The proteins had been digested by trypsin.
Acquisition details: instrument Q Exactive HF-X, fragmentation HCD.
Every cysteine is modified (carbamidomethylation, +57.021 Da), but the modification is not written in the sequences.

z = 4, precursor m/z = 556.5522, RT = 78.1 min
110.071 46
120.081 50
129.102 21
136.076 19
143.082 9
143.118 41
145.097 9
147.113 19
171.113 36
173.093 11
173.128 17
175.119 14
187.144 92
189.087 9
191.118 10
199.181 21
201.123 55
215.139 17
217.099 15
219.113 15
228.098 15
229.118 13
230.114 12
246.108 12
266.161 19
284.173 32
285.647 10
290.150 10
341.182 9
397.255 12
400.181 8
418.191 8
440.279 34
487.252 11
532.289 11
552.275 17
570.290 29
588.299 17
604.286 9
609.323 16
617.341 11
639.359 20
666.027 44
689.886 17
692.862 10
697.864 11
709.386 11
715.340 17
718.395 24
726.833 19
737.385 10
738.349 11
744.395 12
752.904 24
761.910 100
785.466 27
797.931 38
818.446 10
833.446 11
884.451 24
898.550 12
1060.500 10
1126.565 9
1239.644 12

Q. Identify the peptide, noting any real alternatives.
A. VASTQTISGTGANHLGALFLHK
Conf.: firm

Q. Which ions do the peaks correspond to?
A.
761.910	y15^2
187.144	int. TI-CO
201.123	int. IS
120.081	immonium F
110.071	immonium H
143.118	a2
171.113	b2
284.173	y2
570.290	b6-H2O
785.466	y7
752.904	y15-H2O^2
718.395	y14^2
129.102	y1-H2O
639.359	y12^2
266.161	y2-H2O
147.113	y1
215.139	int. TI
689.886	y13^2
588.299	b6
173.128	int. IS-CO
228.098	int. SGT-H2O
898.550	y8
397.255	y3
246.108	int. SGT
230.114	int. TQ
709.386	y14-H2O^2
487.252	b5
818.446	y16^2
341.182	b4-H2O
189.087	int. ST
418.191	int. STQT

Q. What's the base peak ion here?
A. The peak at m/z 761.910 is the ion y15^2, which here means the last 15 residues (SGTGANHLGALFLHK), charge 2+.

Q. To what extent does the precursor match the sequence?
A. The m/z calculates to 556.5525, so the error is -0.5 ppm.

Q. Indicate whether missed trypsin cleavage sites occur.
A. No, none.